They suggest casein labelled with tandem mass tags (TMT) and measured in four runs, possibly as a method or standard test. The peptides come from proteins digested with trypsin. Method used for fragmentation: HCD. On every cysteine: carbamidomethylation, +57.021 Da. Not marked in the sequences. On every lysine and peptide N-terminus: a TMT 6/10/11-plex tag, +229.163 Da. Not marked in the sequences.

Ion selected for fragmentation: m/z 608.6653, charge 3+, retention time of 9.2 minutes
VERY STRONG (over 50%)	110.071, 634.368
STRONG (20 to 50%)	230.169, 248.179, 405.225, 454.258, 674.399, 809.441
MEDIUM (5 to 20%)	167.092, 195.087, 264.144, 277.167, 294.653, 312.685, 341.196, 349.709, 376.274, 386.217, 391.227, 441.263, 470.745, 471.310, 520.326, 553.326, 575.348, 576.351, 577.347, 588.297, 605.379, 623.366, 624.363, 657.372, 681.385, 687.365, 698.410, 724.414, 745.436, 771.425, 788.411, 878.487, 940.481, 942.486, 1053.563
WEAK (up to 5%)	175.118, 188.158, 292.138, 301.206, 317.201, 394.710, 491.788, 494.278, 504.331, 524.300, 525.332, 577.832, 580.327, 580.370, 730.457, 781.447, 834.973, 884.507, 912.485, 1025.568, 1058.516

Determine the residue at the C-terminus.
Lysine, i.e. K.

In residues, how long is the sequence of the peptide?
Number of residues: 14.

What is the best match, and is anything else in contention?
SHVAGQMLHGGGSK - secure, 99%

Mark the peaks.
H immonium = 110.071, HG-CO internal = 167.092, HG internal = 195.087, whole tag = 230.169, b3++ = 277.167, b4++ = 312.685, b1+ = 317.201, b5++ = 341.196, y1+ = 376.274, y6++ = 386.217, b6++ = 405.225, b2+ = 454.258, b7++ = 470.745, y3+ = 520.326, a3+ = 525.332, b3+ = 553.326, y4+ = 577.347, b4+ = 624.363, y5+ = 634.368, b5+ = 681.385, y6+ = 771.425, a6+ = 781.447, b6+ = 809.441, y7+ = 884.507, a7+ = 912.485, b7+ = 940.481, a8+ = 1025.568, b8+ = 1053.563

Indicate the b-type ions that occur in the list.
b1, b2, b3, b4, b5, b6, b7 and b8.

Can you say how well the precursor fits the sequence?
theoretical_mz=608.6699; error=-7.5 ppm.

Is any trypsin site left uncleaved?
None were missed.